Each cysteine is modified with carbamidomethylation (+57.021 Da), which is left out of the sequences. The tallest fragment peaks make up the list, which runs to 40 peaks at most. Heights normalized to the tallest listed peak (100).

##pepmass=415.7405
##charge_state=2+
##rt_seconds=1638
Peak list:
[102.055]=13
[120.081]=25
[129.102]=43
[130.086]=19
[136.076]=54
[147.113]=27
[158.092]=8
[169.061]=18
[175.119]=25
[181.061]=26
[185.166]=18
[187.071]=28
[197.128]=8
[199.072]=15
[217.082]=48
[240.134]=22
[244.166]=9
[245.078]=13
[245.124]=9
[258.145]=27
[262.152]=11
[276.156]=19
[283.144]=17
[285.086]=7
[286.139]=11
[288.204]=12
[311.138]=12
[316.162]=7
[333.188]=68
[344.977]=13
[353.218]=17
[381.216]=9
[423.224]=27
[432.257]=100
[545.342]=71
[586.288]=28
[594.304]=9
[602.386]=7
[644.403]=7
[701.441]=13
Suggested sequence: EGVIVASR - 0.99
Modifications: none; Calculated monoisotopic mass: 829.4658 Da; Error: +0.8 ppm; Intensity explained: 45%; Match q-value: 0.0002; Source protein: Phosphate propanoyltransferase (CD630_26830, Q183B8); Organism: Clostridioides difficile; Precursor neutral mass: 829.466 Da; Stretches of unproven order: E1-G2
Peaks accounted for:
y1 +R 175.119
y2 +S 262.152
y3 +A 333.188
y4 +V 432.257
y5 +I 545.342
y6 +V 644.403
b2 +EG 187.071
b3 +V 286.139
y1-NH3 158.092
y2-NH3 245.124
y3-NH3 316.162
b2-H2O 169.061
b4-H2O 381.216
a1 102.055
a3 258.145

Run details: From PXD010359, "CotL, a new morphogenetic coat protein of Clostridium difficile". This one is from Clostridioides difficile 630. Experimental condition: strain: 630; material: spores; extract: total spore proteins, urea 8 M. The protein sample was treated with trypsin for digestion. Which instrument and fragmentation? Q Exactive HF and HCD.